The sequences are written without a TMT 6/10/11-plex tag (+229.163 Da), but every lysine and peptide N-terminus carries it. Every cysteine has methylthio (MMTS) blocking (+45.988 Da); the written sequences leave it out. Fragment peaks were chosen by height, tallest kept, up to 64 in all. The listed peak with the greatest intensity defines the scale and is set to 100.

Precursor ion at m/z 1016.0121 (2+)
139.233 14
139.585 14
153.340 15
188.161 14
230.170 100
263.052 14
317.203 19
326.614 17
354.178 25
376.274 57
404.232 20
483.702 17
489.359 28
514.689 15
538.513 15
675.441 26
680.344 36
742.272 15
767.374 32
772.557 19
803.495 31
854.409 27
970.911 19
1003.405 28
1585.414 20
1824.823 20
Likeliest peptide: SSFESSCPQQWIK
How sure: secure, 99%
Elemental formula: C84[13C]8H141N19[15N]2O26S2
Mass error: +4.4 ppm
Intensity explained: 65%
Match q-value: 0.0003
Protein match: Cytochrome c oxidase assembly factor 6 homolog (LOC100354303, G1TDM9)
Peak labels: 230.170 (intact tag), 376.274 (y(1)), 680.344 (b(4)), 767.374 (b(5)), 803.495 (y(4)), 1003.405 (b(7)), 489.359 (y(2)), 854.409 (b(6)), 675.441 (y(3)), 354.178 (internal PQQ), 404.232 (b(2)), 317.203 (b(1))

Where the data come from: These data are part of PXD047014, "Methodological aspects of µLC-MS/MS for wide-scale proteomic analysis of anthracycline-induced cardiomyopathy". Sample organism: Oryctolagus cuniculus. Conditions of this sample: strain: New Zealand White; material: left ventricular myocardium; tmt channels: daunorubicin-treated and saline control, 3 animals each. The proteins were cleaved with trypsin. Data were collected with HCD fragmentation on Q Exactive.